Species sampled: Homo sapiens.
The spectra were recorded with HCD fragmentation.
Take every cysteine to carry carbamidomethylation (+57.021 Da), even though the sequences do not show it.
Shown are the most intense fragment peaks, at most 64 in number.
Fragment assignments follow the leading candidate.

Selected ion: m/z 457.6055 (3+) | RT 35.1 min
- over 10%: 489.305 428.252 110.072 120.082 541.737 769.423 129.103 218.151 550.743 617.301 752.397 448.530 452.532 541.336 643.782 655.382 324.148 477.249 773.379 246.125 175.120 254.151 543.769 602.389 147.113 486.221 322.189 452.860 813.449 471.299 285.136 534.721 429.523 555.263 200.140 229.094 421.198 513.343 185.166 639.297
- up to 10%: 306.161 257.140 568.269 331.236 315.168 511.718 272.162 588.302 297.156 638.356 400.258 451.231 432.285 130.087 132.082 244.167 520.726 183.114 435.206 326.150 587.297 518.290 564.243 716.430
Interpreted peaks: 147.113 = y1, 218.151 = y2, 331.236 = y3, 432.285 = y4, 489.305 = y5, 602.389 = y6, 716.430 = y7, 200.140 = b2, 315.168 = b3, 428.252 = b4, 541.336 = b5, 655.382 = b6, 769.423 = b7, 129.103 = y1-H2O, 130.087 = y1-NH3, 471.299 = y5-H2O, 813.449 = y8-NH3, 183.114 = b2-NH3, 297.156 = b3-H2O, 638.356 = b6-NH3, 752.397 = b7-NH3, 400.258 = a4, 513.343 = a5, 254.151 = int. LGT-H2O, 272.162 = int. LGT
Top hit: KADLINNLGTIAK - 0.99
Modified residues: none; Elemental formula: C60H107N17O19; Precursor mass error: +1.3 ppm; Neutral mass: 1369.795 Da; Residues whose order the peaks leave open: K1-A2